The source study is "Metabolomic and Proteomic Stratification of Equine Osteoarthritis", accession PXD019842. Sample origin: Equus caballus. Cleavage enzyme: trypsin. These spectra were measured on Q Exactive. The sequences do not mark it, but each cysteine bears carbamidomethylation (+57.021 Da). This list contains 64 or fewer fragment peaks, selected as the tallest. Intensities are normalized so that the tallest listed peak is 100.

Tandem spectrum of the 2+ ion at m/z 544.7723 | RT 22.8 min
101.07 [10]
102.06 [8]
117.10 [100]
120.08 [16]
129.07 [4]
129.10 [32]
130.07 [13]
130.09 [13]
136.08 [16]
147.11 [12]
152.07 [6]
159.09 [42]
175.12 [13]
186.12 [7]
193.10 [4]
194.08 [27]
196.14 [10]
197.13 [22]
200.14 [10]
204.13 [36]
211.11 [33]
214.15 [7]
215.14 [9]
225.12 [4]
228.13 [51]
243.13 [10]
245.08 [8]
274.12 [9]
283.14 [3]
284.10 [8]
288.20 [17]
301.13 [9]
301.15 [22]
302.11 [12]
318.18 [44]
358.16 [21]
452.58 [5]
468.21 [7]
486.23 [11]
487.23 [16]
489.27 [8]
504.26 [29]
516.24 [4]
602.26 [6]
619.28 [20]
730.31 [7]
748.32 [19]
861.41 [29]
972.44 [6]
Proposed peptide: VQLEDWNGK, very strong, 99%
Elemental formula: C48H73N13O16
Monoisotopic mass: 1087.5298 Da
Mass error: +0.2 ppm
Matched intensity: 65%
Bonds covered: 7 of 8
Species: Equus caballus
Measured neutral mass: 1087.530 Da
Matched peaks:
101.07 [10] immonium Q
102.06 [8] immonium E
117.10 [100] ?
120.08 [16] ?
129.07 [4] ?
129.10 [32] y1-18
130.07 [13] ?
130.09 [13] y1-17
136.08 [16] ?
147.11 [12] y1
152.07 [6] ?
159.09 [42] immonium W
175.12 [13] ?
186.12 [7] y2-18
193.10 [4] ?
194.08 [27] ?
196.14 [10] ?
197.13 [22] ?
200.14 [10] a2
204.13 [36] y2
211.11 [33] b2-17
214.15 [7] ?
215.14 [9] internal LE-28
225.12 [4] internal LE-18
228.13 [51] b2
243.13 [10] internal LE
245.08 [8] internal ED
274.12 [9] internal DW-28
283.14 [3] ?
284.10 [8] ?
288.20 [17] ?
301.13 [9] internal WN
301.15 [22] y3-17
302.11 [12] internal DW
318.18 [44] y3
358.16 [21] internal LED
452.58 [5] ?
468.21 [7] ?
486.23 [11] y8-18^2
487.23 [16] y4-17
489.27 [8] ?
504.26 [29] y4
516.24 [4] ?
602.26 [6] y5-17
619.28 [20] y5
730.31 [7] y6-18
748.32 [19] y6
861.41 [29] y7
972.44 [6] y8-17